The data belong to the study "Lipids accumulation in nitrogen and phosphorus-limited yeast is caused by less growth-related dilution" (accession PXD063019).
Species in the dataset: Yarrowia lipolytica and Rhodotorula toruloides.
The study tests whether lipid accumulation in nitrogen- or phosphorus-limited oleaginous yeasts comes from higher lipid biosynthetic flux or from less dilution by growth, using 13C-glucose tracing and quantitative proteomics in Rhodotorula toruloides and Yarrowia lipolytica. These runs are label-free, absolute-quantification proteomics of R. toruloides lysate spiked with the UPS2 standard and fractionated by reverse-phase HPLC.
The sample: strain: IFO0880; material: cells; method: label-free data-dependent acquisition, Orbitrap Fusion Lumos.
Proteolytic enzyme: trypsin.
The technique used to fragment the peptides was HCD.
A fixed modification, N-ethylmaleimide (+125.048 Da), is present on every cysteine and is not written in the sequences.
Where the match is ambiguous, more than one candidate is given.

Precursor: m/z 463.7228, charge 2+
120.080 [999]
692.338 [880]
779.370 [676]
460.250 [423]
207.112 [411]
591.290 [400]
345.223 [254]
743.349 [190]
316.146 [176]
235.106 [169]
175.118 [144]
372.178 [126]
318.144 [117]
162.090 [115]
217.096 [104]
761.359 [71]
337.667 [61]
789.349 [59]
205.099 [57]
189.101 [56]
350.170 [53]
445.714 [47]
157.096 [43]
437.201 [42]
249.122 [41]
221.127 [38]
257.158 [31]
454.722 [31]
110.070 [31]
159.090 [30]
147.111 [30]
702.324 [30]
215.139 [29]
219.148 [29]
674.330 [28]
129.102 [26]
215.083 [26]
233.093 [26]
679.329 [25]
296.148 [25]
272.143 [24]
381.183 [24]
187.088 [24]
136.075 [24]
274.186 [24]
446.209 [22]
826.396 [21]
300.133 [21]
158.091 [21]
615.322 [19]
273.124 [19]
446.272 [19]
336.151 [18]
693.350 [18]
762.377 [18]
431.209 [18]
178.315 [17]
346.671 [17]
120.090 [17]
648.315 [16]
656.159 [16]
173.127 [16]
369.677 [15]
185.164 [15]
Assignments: 120.080 [immonium F]; 158.091 [y1-NH3]; 175.118 [y1]; 205.099 [internal TM-CO]; 207.112 [a2]; 215.083 [internal TM-H2O]; 217.096 [b2-H2O]; 233.093 [internal TM]; 235.106 [b2]; 257.158 [y2-NH3]; 274.186 [y2]; 296.148 [y5(2+)]; 318.144 [b3-H2O]; 336.151 [b3]; 337.667 [y6-H2O(2+)]; 345.223 [y3]; 346.671 [y6(2+)]; 381.183 [y7-H2O(2+)]; 454.722 [p-H2O(2+)]; 460.250 [y4]; 591.290 [y5]; 674.330 [y6-H2O]; 692.338 [y6]; 761.359 [y7-H2O]; 779.370 [y7]
Sequence: FSTMDAVR 0.99
Calculated monoisotopic mass: 925.4328 Da; Precursor mass error: -1.8 ppm; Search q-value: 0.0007; Observed mass: 925.431 Da; Order taken from the database: none